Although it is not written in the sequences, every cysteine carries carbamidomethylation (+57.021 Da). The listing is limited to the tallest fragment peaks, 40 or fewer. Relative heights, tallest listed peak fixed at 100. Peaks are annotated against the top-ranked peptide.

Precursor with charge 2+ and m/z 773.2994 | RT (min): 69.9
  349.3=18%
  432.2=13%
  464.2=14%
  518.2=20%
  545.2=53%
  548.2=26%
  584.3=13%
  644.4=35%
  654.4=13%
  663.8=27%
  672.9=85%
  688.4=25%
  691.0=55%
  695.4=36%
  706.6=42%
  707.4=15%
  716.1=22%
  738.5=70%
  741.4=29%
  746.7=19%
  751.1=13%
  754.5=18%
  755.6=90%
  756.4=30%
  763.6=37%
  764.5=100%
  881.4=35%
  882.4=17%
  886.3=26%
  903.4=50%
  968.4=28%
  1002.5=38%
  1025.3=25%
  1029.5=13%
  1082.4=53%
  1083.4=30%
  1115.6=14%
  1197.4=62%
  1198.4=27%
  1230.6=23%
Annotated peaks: 548.2: y4, 695.4: y5, 881.4: y6, 968.4: y7, 1025.3: y8, 1082.4: y9, 1197.4: y10, 672.9: y11++, 349.3: b3, 464.2: b4, 432.2: y6-H2O++, 663.8: y11-H2O++, 764.5: prec-H2O++, 882.4: y6 isotope, 1083.4: y9 isotope, 1198.4: y10 isotope
Candidate peptides:
1. NSFDGGSWM[Oxidation]DEER | almost certain
Calculated mass: 1544.5838 Da | Precursor error: +0.3 ppm | Share of listed intensity explained: 44% | Bond coverage: 8 of 12 | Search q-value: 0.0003 | Precursor neutral mass: 1544.584 Da

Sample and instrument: The sample material stems from Magallana gigas. Sample details: material: gill mitochondria; extract: phosphoprotein-enriched mitochondrial proteins. The digesting enzyme was trypsin. Method used for fragmentation: CID. Fragment m/z values are accurate only to about 0.5.